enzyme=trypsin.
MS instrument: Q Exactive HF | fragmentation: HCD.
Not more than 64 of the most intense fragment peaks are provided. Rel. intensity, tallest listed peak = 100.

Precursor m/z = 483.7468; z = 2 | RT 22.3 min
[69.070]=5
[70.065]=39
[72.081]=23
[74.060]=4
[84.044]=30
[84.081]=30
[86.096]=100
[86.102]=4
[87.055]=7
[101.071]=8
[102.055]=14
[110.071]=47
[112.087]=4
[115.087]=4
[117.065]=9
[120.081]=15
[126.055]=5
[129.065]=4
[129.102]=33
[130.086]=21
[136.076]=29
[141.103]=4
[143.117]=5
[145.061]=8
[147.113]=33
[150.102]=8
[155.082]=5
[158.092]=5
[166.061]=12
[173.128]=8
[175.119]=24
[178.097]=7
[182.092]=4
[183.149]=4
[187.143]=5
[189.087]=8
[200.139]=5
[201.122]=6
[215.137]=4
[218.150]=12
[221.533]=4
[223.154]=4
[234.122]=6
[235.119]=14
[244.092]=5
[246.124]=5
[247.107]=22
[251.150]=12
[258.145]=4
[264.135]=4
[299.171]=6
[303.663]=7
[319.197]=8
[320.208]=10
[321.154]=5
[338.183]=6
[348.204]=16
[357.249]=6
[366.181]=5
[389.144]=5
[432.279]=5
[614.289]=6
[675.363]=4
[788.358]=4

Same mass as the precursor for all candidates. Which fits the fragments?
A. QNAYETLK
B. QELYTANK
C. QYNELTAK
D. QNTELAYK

C, i.e. QYNELTAK.

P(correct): 99%
Peaks accounted for: 86.096: imm(L/I), 147.113: y1, 129.102: y1-H2O, 84.081: imm(K-NH3), 84.044: imm(E-H2O), 136.076: imm(Y), 130.086: y1-NH3, 102.055: imm(E), 218.150: y2, 101.071: a1, 319.197: y3, 87.055: imm(N), 201.122: y2-NH3, 338.183: y6^2+, 432.279: y4, 389.144: b3-NH3, 200.139: y2-H2O, 74.060: imm(T), 675.363: y6, 264.135: a2